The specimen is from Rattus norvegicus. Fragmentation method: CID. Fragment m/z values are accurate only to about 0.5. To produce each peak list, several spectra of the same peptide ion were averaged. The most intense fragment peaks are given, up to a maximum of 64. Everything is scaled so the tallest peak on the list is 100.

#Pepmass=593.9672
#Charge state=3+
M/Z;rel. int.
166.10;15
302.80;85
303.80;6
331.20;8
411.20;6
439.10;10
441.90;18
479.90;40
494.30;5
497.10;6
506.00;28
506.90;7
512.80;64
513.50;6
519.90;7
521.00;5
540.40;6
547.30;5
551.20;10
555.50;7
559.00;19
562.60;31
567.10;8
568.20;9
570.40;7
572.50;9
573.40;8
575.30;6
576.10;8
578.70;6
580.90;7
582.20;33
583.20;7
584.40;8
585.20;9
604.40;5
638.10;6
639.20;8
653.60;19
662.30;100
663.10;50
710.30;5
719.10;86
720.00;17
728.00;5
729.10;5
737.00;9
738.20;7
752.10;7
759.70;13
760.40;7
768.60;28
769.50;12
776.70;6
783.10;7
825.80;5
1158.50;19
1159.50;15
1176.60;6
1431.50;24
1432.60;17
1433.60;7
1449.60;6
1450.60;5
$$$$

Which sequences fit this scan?
- EDVIEAIKYDGTDRR [confident, 99%]

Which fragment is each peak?
331.20 [y2], 166.10 [y2^2+], 547.30 [y4], 604.40 [y5], 302.80 [y5^2+], 441.90 [y7^2+], 506.00 [y8^2+], 562.60 [y9^2+], 662.30 [y11^2+], 479.90 [y12^3+], 768.60 [y13^2+], 512.80 [y13^3+], 825.80 [y14^2+], 551.20 [y14^3+], 1176.60 [b10], 1449.60 [b13], 653.60 [y11-H2O^2+], 439.10 [b4-H2O], 568.20 [b5-H2O], 639.20 [b6-H2O], 1158.50 [b10-H2O], 719.10 [y12^2+ or y6], 1159.50 [b10-H2O 13C], 1450.60 [b13 13C]

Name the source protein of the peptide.
Low-density lipoprotein receptor-related protein 2 (Lrp2, P98158), residues 4253 to 4267.